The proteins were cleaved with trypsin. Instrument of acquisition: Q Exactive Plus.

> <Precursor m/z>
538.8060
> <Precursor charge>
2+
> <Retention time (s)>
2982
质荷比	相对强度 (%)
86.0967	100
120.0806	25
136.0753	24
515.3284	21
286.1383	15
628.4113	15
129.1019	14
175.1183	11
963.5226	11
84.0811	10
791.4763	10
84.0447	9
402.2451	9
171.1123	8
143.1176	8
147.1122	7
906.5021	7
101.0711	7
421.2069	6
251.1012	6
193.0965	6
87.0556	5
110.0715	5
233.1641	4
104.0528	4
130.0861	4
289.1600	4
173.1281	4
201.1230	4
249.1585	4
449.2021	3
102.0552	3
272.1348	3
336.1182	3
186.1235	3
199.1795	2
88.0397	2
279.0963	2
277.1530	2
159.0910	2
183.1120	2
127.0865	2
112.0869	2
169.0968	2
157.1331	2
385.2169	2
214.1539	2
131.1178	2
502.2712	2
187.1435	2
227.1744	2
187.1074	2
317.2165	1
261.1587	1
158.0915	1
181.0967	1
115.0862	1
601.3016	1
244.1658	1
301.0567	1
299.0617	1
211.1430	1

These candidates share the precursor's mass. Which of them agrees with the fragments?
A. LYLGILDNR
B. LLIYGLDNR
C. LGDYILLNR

Answer: C (LGDYILLNR).

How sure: probable, 90%
Labelled peaks:
ion	m/z
Imm-L/I	86.0967
Imm-Y	136.0753
y4	515.3284
b3	286.1383
y5	628.4113
y1	175.1183
y8	963.5226
y6	791.4763
y3	402.2451
b2	171.1123
a2	143.1176
y7	906.5021
a4	421.2069
DY-CO internal	251.1012
Imm-N	87.0556
y2	289.1600
YI-CO internal	249.1585
b4	449.2021
y2-NH3	272.1348
GDY internal	336.1182
IL-CO internal	199.1795
Imm-D	88.0397
DY internal	279.0963
YI internal	277.1530
Imm-R-NH3	112.0869
y3-NH3	385.2169
IL internal	227.1744
y1-NH3	158.0915